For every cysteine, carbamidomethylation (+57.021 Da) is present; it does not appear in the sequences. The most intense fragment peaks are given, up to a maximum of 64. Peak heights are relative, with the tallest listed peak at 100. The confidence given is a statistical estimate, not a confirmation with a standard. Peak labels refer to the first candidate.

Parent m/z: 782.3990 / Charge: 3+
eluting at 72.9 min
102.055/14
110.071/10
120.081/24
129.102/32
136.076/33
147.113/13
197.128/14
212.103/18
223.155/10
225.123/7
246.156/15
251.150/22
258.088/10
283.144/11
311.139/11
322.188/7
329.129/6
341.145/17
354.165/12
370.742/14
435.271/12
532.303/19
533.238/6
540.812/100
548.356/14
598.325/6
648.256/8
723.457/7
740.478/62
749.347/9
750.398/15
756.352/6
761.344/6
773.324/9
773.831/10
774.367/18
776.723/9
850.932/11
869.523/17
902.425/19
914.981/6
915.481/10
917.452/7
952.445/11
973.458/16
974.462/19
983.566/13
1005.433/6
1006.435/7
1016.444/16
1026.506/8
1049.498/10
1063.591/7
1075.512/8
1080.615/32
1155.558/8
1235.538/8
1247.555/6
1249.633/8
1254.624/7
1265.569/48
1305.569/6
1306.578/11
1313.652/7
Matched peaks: imm. E at 102.055; imm. F at 120.081; y1-H2O at 129.102; imm. Y at 136.076; y1 at 147.113; a2 at 197.128; int(PN) at 212.103; b2 at 225.123; int(PNE) at 341.145; b3 at 354.165; y6^2 at 370.742; y9-NH3^2 at 532.303; y9^2 at 540.812; y10^2 at 598.325; y6-NH3 at 723.457; y6 at 740.478; b6-H2O at 756.352; b6 at 774.367; p-NH3^3 at 776.723; y14^2 at 850.932; y7 at 869.523; b7 at 902.425; y15^2 at 914.981; y15^2 13C at 915.481; y8 at 983.566; b8 at 1049.498; y9-NH3 at 1063.591; y9 at 1080.615; b10-H2O at 1247.555; b10 at 1265.569
ID: [-17.0265]-QIEYKEQFTDPNEPIRLNK [firm, 99%]
Modifications: cyclisation to pyroglutamate on the N-terminus | Elemental formula: C105H161N27O34 | Monoisotopic mass: 2344.1699 Da | Precursor error: +2.2 ppm | Cleavages seen: 13 of 18 | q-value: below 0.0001 | Order not fixed by the main ion series: Q1-I2, P14-N18
Probably co-isolated: HLALLPYVTDM[+15.9949]M[+15.9949]K (2+), giving b2 at 251.150; b3 at 322.188; b4 at 435.271; b5 at 548.356; y8 at 1016.444; y11 at 1313.652

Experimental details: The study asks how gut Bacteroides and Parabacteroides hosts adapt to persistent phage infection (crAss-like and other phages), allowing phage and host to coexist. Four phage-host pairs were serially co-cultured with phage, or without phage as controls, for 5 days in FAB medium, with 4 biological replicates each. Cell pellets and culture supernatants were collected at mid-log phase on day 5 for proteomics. The protease used was trypsin. The fragmentation method was HCD, and the measurements were made on Orbitrap Exploris 480.